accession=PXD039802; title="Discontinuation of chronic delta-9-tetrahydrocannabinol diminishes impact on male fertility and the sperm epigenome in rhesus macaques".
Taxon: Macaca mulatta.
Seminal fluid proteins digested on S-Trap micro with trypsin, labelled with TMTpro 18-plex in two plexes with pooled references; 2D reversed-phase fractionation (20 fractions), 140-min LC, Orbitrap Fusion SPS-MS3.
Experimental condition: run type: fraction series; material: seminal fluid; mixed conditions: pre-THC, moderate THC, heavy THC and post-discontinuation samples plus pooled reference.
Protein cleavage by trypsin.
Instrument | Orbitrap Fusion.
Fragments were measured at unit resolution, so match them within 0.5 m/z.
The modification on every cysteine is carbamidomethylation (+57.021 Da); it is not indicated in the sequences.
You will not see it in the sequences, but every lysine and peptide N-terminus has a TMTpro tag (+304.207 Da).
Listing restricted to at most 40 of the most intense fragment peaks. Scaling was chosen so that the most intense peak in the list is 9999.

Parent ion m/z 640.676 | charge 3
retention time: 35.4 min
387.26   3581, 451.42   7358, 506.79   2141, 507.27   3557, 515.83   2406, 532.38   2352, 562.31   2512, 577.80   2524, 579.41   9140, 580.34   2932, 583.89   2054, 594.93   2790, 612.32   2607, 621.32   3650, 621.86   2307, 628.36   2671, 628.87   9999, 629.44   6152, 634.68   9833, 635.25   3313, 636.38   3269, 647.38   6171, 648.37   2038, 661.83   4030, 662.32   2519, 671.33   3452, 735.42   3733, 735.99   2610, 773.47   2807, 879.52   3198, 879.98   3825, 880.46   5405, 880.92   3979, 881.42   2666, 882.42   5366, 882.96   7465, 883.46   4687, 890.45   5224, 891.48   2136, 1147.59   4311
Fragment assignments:
y1 +K	451.42
y2 +Q	579.41
y3 +G	636.38
y4 +H	773.47
y4++	387.26
y6++ +QE	515.83
b2 +NL	532.38
b3 +N[Deamidated]	647.38
b5 +QD	890.45
b7 +QE	1147.59
b9++ +HG	671.33
b10++ +Q	735.42
y2-NH3	562.31
y6-H2O++	506.79
y8-H2O++	628.36
b9-H2O++	662.32
prec-H2O+++	634.68
y2 13C	580.34
b3 13C	648.37
b5 13C	891.48
Peptide matches:
  NLN[Deamidated]QDQEHGQK [0.70]
  N[Deamidated]LNQDQEHGQK [0.20]
Neutral mass: 1919.006 Da